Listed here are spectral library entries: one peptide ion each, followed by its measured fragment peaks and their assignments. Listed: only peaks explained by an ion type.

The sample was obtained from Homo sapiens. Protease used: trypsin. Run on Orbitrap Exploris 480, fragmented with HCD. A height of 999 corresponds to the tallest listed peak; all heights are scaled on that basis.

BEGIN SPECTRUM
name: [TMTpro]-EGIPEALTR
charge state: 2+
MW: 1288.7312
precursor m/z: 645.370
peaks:
112.087: 129 Imm-R-NH3 | 158.093: 226 y1-NH3 | 175.119: 887 y1 | 259.141: 164 y2-NH3 | 298.140: 373 int(PEA) | 305.215: 999 cleaved tag | 406.262: 316 a1 | 411.224: 176 int(IPEA) | 434.257: 144 b1 | 442.275: 151 y4-H2O |
460.288: 354 y4 | 491.279: 258 b2 | 576.368: 191 a3 | 604.364: 457 b3 | 669.358: 204 y6-NH3 | 686.384: 294 y6 | 830.460: 142 b5 | 856.489: 397 y8 | 901.497: 116 b6
END SPECTRUM
How sure: secure

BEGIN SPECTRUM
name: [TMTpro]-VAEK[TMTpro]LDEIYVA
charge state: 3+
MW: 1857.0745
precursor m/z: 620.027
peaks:
136.076: 999 Imm-Y | 189.124: 134 y2 | 229.119: 58 int(LD) | 235.144: 128 int(YV-CO) | 245.077: 76 int(DE) | 263.139: 54 int(YV) | 305.215: 129 cleaved tag | 376.289: 41 a1 | 404.283: 180 b1 | 475.320: 132 b2 |
509.831: 32 b4-H2O²⁺ | 518.836: 430 b4²⁺ | 575.378: 159 b5²⁺ | 576.369: 35 a3 | 604.363: 97 b3 | 632.891: 482 b6²⁺ | 661.420: 35 int(K[TMTpro]LD) | 697.413: 662 b7²⁺ | 753.954: 89 b8²⁺ | 790.465: 30 int(EK[TMTpro]LD)
END SPECTRUM
How sure: secure